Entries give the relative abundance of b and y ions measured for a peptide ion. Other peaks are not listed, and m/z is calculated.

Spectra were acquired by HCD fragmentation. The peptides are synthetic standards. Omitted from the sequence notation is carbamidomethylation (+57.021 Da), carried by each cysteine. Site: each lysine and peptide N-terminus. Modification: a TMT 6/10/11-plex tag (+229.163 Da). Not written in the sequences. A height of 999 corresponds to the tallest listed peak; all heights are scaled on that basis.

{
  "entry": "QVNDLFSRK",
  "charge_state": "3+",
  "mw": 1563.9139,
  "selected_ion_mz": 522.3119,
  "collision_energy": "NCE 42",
  "mz": [120.081, 266.692, 310.208, 358.229, 376.276, 383.742, 440.284, 457.297, 497.798, 532.377, 554.819, 571.340, 595.330, 619.409, 686.367, 766.477, 799.451, 879.561, 946.520, 994.588, 1033.552, 1108.631, 1207.700],
  "intensity": [430, 20, 30, 509, 460, 50, 849, 250, 30, 10, 40, 150, 70, 20, 999, 20, 140, 30, 30, 10, 30, 40, 40],
  "ann": ["immonium F", "y2^2", "y3^2", "b1", "y1", "y4^2", "y5^2", "b2", "y6^2", "y2", "y7^2", "b3", "b8^2", "y3", "b4", "y4", "b5", "y5", "b6", "y6", "b7", "y7", "y8"]
}

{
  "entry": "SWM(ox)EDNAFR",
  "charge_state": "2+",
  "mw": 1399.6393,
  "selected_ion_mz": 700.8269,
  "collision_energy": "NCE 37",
  "mz": [175.119, 317.202, 322.187, 393.224, 503.282, 507.267, 622.294, 650.317, 751.337, 779.360, 894.386, 1008.429, 1079.467],
  "intensity": [523, 380, 79, 63, 206, 999, 174, 48, 95, 32, 79, 32, 32],
  "ann": ["y1", "b1", "y2", "y3", "b2", "y4", "y5", "b3", "y6", "b4", "b5", "b6", "b7"]
}

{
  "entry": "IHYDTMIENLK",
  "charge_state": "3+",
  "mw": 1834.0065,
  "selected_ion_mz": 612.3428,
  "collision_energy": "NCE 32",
  "mz": [240.660, 245.184, 322.192, 343.254, 376.276, 379.705, 430.229, 480.313, 489.360, 495.749, 552.292, 603.403, 616.813, 643.377, 673.834, 730.376, 732.445, 758.403, 845.529, 859.451, 976.570, 990.492, 1103.576],
  "intensity": [20, 10, 20, 80, 539, 380, 999, 130, 220, 290, 70, 380, 100, 30, 20, 10, 350, 70, 100, 90, 20, 110, 30],
  "ann": ["b2^2", "y2^2", "b3^2", "b1", "y1", "b4^2", "b5^2", "b2", "y2", "b6^2", "b7^2", "y3", "b8^2", "b3", "b9^2", "b10^2", "y4", "b4", "y5", "b5", "y6", "b6", "b7"]
}

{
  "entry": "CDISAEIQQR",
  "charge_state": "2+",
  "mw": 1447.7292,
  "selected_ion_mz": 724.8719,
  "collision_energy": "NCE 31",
  "mz": [175.119, 303.178, 390.201, 431.236, 505.228, 544.320, 618.312, 673.363, 705.344, 744.400, 776.381, 831.432, 905.424, 944.516, 1018.508, 1059.543, 1146.566, 1274.625],
  "intensity": [450, 60, 260, 70, 959, 480, 270, 60, 150, 80, 190, 370, 999, 899, 370, 350, 400, 180],
  "ann": ["y1", "y2", "b1", "y3", "b2", "y4", "b3", "y5", "b4", "y6", "b5", "y7", "b6", "y8", "b7", "y9", "b8", "b9"]
}

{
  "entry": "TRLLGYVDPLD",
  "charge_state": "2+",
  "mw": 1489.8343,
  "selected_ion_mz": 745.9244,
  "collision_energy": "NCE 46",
  "mz": [134.045, 247.129, 331.218, 344.182, 385.758, 459.209, 467.290, 487.319, 516.824, 574.337, 600.403, 713.487, 770.509, 933.572, 1032.640, 1147.667],
  "intensity": [16, 274, 161, 210, 403, 32, 451, 338, 193, 999, 97, 97, 548, 580, 129, 612],
  "ann": ["y1", "y2", "b1", "y3", "b5^2", "y4", "b6^2", "b2", "b7^2", "b8^2", "b3", "b4", "b5", "b6", "b7", "b8"]
}